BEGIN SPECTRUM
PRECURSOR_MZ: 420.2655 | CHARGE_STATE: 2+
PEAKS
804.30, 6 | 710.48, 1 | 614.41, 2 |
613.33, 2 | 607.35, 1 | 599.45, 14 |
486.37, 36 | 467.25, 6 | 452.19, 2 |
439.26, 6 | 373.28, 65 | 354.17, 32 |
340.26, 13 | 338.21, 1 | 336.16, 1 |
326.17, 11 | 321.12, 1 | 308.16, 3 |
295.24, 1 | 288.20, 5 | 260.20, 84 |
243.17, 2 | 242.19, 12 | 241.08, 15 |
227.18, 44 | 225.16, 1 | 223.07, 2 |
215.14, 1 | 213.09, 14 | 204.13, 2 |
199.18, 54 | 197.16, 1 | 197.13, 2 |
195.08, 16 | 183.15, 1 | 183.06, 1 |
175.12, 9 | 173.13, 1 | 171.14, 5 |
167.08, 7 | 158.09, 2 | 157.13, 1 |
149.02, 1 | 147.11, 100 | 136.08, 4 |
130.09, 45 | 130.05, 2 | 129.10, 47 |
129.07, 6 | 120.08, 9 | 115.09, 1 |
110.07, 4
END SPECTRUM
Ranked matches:
1. EE[Dehydrated]ILIIK | uncertain
2. E[Dehydrated]EILIIK | outside chance
The site of the modification is ambiguous.
Neutral mass: 838.516 Da
Matched peaks (first sequence): 129.10 (y1-H2O); 130.09 (y1-NH3); 147.11 (y1); 199.18 (int IL-CO); 213.09 (a2); 223.07 (b2-H2O); 227.18 (int IL); 241.08 (b2); 242.19 (y2-H2O); 243.17 (y2-NH3); 260.20 (y2); 326.17 (a3); 336.16 (b3-H2O); 338.21 (int E[Dehydrated]IL); 340.26 (int ILI); 354.17 (b3); 373.28 (y3); 439.26 (a4); 467.25 (b4); 486.37 (y4); 599.45 (y5); 710.48 (y6)

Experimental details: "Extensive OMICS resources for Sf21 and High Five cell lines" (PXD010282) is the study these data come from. The study covers Spodoptera frugiperda and Trichoplusia ni. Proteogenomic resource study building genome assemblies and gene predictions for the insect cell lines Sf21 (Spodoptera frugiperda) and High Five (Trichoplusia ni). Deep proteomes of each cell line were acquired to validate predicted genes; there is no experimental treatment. Sample conditions: strain: Sf21; material: cells; extract: tryptic peptides, high pH reversed-phase prefractionated; method: MaxQuant Andromeda peak list, HCD FTMS. Digestion protease: trypsin. The software merged each recognised isotope cluster into one peak at charge 1.